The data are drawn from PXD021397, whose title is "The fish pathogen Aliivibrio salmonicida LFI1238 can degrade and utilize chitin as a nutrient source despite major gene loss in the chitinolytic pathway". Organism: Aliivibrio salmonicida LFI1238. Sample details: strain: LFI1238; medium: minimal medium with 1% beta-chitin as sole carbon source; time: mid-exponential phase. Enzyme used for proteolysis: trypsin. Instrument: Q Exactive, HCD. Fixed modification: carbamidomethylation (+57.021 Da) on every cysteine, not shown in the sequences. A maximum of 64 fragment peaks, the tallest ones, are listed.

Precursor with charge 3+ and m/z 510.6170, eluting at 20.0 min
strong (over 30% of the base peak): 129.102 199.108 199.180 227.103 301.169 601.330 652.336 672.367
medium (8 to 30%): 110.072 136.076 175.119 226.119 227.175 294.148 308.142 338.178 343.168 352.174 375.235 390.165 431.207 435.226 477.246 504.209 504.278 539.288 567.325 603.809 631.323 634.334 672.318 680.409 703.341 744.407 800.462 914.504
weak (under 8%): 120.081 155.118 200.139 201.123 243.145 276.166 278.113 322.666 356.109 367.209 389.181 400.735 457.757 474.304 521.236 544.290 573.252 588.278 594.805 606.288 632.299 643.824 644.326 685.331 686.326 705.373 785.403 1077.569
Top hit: LLPEYNKAPEVTR
Confidence: 99%
Alternatives: none
Elemental formula: C69H112N18O21
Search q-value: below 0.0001
From protein: Protein HflK (hflK, B6EMQ5)
Taxon: Aliivibrio salmonicida
Order not shown by the fragments: none
Peak annotations: [(136.08, "imm Y"), (175.12, "y1"), (199.11, "internal PE-CO"), (199.18, "a2"), (201.12, "internal VT"), (227.10, "internal PE"), (227.18, "b2"), (243.15, "internal NK"), (276.17, "y2"), (278.11, "internal YN"), (301.17, "y5++"), (375.24, "y3"), (390.17, "internal PEY"), (400.74, "y7++"), (435.23, "y11+++"), (457.76, "y8++"), (477.25, "internal YNKA"), (504.21, "internal PEYN"), (504.28, "y4"), (539.29, "y9++"), (594.81, "y10-H2O++"), (601.33, "y5"), (603.81, "y10++"), (632.30, "internal PEYNK"), (643.82, "y11-NH3++"), (644.33, "y11-NH3++ isotope"), (652.34, "y11++"), (672.37, "y6"), (703.34, "internal PEYNKA"), (800.46, "y7"), (914.50, "y8"), (1077.57, "y9")]
Probably mixed in: AKEEDVLLSLHM[Oxidation]K, 3+, precursor 510.27. Ions: b2 200.14, y2 294.15, y3 431.21, y4 544.29, b5 573.25, y5 631.32, b6 672.32, y6 744.41, b7 785.40